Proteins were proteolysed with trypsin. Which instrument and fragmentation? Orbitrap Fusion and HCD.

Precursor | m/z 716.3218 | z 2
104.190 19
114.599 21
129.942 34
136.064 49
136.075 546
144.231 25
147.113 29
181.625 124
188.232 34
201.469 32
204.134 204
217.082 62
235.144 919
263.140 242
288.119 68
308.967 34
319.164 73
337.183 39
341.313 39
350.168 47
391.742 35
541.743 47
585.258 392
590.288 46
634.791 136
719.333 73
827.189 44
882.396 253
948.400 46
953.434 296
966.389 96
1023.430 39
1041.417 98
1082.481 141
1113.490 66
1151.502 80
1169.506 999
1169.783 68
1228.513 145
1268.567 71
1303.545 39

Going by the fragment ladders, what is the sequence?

The precursor is at m/z 716.3218, its charge is 2+, and its neutral mass is 1430.629 Da.

y ladder (C-terminus first), start = water + proton (19.018):
y1 147.113: +128.095 = K
y2 204.134: +57.021 = G
y3 319.164: +115.030 = D
y5 590.288: +271.124 = a gap, perhaps D + R
y6 719.333: +129.045 = E
y7 882.396: +163.063 = Y
y8 953.434: +71.038 = A
y9 1082.481: +129.047 = E
y10 1169.506: +87.025 = S
y11 1268.567: +99.061 = V
Between the last y ion and the whole peptide (MH+): 163.07 = Y

For the b series, read from the N-terminus and start from a proton (1.007):
b2 263.140: +262.133 = a gap, perhaps V + Y
b3 350.168: +87.028 = S
b? 1113.490: +763.322 = a gap of unknown composition
b? 1228.513: +115.023 = D
Spacing between the final b ion and MH+ minus water: 185.11 = a gap, perhaps G + K

Result: YVSEAYE[271.124 Da]DGK, incomplete where a mass is shown.

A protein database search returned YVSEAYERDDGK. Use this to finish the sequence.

271.124 = RD (calculated 271.128)
Calculated mass 1430.631 Da; observed 1430.629 Da.

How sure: 99%
Peak identities:
* 1169.506 = y10
* 235.144 = a2
* 136.075 = imm. Y
* 585.258 = y10(2+)
* 953.434 = y8
* 882.396 = y7
* 263.140 = b2
* 204.134 = y2
* 1228.513 = b10
* 1082.481 = y9
* 634.791 = y11(2+)
* 1151.502 = y10-H2O
* 719.333 = y6
* 319.164 = y3
* 1268.567 = y11
* 288.119 = int(SEA)
* 1113.490 = b9
* 217.082 = int(SE)
* 541.743 = y9(2+)
* 350.168 = b3
* 590.288 = y5
* 147.113 = y1